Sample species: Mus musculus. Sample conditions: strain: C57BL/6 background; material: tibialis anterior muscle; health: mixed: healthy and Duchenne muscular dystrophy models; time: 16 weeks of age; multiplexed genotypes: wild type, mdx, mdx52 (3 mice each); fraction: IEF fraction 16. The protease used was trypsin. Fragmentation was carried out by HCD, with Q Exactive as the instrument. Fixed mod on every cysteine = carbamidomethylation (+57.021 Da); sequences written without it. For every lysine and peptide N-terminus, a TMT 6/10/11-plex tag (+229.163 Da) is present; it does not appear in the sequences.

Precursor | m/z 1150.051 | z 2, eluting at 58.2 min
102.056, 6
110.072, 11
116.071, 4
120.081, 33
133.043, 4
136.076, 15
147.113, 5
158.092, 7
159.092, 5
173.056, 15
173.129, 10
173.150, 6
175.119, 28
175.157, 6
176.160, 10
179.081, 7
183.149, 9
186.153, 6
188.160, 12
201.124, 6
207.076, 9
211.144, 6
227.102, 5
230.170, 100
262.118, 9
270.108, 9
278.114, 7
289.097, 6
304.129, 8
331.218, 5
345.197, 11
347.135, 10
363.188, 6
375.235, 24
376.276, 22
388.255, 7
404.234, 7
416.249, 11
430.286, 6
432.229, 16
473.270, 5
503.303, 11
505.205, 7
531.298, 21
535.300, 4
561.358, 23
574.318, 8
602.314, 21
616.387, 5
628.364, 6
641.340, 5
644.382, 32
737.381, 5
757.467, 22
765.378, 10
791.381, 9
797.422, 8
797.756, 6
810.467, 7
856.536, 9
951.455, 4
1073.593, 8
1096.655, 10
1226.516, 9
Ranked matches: {"WGEYWCDVTVNGLDTVR": 0.99}
Molecular formula: C100[13C]4H152N25[15N]O31S
Calculated monoisotopic mass: 2298.0942 Da
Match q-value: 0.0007
Protein match: Large ribosomal subunit protein bL9m (Mrpl9, Q99N94)
Protein positions: 213-229
Organism: Mus musculus
Precursor neutral mass: 2298.087 Da
Order not shown by the fragments: C6-D7, V8-D14, T15-V16
Peak annotations:
102.056 → Imm-E
133.043 → Imm-C(cam)
136.076 → Imm-Y
158.092 → y1-NH3
159.092 → Imm-W
175.119 → y1
230.170 → cleaved tag
375.235 → y3
388.255 → a1
416.249 → b1
473.270 → b2
574.318 → a3
602.314 → b3
737.381 → a4
765.378 → b4
951.455 → b5
1073.593 → y10
1226.516 → b7